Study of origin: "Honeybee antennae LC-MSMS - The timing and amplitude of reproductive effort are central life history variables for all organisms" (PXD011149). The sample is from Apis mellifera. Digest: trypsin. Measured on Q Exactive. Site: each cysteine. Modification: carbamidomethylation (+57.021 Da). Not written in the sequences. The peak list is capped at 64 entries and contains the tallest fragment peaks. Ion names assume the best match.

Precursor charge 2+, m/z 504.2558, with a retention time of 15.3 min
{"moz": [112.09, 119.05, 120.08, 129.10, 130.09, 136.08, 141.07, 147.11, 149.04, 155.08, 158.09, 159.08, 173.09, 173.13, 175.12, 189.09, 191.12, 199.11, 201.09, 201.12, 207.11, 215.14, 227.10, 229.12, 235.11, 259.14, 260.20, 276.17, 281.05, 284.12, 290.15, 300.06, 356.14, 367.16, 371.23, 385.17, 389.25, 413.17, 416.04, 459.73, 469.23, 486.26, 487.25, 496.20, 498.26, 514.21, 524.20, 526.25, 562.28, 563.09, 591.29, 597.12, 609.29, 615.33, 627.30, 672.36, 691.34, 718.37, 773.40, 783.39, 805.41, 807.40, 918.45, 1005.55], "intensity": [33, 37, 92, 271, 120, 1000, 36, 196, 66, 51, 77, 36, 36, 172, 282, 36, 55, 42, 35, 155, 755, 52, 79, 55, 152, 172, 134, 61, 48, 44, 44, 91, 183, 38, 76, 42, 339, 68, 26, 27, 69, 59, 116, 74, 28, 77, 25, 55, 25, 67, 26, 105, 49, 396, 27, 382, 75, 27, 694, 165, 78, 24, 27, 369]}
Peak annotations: 147.11 -> y1+, 260.20 -> y2+, 615.33 -> y5+, 672.36 -> y6+, 773.40 -> y7+, 235.11 -> b2+, 129.10 -> y1-H2O+, 130.09 -> y1-NH3+, 371.23 -> y3-H2O+, 918.45 -> y8-H2O+, 459.73 -> y8-H2O++, 207.11 -> a2+, 141.07 -> internal TG-H2O, 155.08 -> internal GP, 159.08 -> internal TG, 199.11 -> internal PE-CO, 227.10 -> internal PE, 284.12 -> internal GPE, 356.14 -> internal PEE, 385.17 -> internal TGPE, 413.17 -> internal GPEE, 469.23 -> internal PEEL, 136.08 -> Y immonium
Rank 1: AYTGPEELK
How sure: 99%
Other contenders: none close
Elemental formula: C45H70N10O16
Calculated monoisotopic mass: 1006.4971 Da
Matched intensity: 58%
Cleavages seen: 5 of 8
Measured neutral mass: 1006.497 Da
Order not shown by the fragments: A1-Y2, P5-E7